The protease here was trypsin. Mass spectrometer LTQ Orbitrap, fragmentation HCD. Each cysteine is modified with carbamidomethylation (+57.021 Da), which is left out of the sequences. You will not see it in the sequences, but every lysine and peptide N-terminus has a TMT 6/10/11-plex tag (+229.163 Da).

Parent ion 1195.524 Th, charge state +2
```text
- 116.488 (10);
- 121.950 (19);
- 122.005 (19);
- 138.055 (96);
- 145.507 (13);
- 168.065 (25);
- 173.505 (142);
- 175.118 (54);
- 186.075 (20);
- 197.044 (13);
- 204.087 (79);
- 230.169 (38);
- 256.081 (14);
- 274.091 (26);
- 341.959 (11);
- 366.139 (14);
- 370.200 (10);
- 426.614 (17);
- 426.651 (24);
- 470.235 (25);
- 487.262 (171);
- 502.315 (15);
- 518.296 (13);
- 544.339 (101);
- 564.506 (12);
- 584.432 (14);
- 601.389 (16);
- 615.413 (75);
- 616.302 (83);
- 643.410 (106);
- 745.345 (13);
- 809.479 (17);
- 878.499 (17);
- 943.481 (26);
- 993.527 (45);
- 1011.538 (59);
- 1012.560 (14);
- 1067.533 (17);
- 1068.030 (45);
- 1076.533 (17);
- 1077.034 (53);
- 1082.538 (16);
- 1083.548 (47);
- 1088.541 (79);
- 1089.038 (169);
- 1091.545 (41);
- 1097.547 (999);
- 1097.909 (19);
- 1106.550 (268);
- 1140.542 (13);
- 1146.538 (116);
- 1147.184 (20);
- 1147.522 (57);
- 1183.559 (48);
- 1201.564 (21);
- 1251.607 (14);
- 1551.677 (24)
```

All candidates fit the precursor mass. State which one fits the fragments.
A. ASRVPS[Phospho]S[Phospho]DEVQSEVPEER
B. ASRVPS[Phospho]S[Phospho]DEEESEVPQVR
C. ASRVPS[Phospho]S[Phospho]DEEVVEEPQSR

Answer: C

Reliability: 98%
Ions assigned: y4 487.262, precursor-H3PO4++ 1146.538, b4 643.410, b3 544.339, y5 616.302, a4 615.413, y1 175.118, y10-H2O 1183.559, whole tag 230.169, y8 943.481, y4-NH3 470.235, y10 1201.564, b6-H3PO4 809.479, y6 745.345